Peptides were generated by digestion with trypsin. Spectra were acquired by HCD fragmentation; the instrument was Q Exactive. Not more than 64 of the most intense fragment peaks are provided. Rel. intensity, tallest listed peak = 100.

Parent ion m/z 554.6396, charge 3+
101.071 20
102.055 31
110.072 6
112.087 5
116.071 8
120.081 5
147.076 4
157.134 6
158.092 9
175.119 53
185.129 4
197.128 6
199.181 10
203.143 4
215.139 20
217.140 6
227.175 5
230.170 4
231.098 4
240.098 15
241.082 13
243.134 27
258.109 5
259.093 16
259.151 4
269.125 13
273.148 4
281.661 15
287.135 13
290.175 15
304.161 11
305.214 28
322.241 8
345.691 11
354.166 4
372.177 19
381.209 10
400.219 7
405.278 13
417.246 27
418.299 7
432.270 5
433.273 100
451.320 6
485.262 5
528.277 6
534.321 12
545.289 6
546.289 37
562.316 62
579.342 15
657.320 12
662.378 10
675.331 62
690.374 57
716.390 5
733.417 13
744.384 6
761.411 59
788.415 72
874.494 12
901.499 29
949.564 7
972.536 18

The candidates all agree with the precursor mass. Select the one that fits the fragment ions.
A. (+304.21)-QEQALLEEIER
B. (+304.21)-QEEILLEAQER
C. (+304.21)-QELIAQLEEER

A, sequence (+304.21)-QEQALLEEIER. How many b and y ions match? 13 for A, 4 for B and 5 for C.

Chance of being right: 0.99
Fragment assignments:
- 433.27: b1
- 788.42: y6
- 562.32: b2
- 675.33: y5
- 761.41: b4
- 690.37: b3
- 175.12: y1
- 546.29: y4
- 102.06: immonium E
- 901.50: y7
- 305.21: tag ion
- 243.13: internal LE
- 417.25: y3
- 101.07: immonium Q
- 215.14: internal LE-28
- 372.18: internal LEE
- 972.54: y8
- 259.09: internal EE
- 240.10: internal EQ-18
- 405.28: a1
- 241.08: internal EE-18
- 287.14: y2-17
- 733.42: a4
- 534.32: a2
- 874.49: b5
- 657.32: y5-18
- 304.16: y2
- 199.18: internal LL-28
- 662.38: a3
- 158.09: y1-17
- 400.22: y3-17
- 744.38: b4-17
- 157.13: internal AL-28
- 528.28: y4-18
- 545.29: b2-17
- 227.18: internal LL
- 258.11: internal EQ
- 112.09: immonium R-17
- 485.26: internal LLEE
- 185.13: internal AL
- 354.17: internal LEE-18
- 231.10: internal EE-28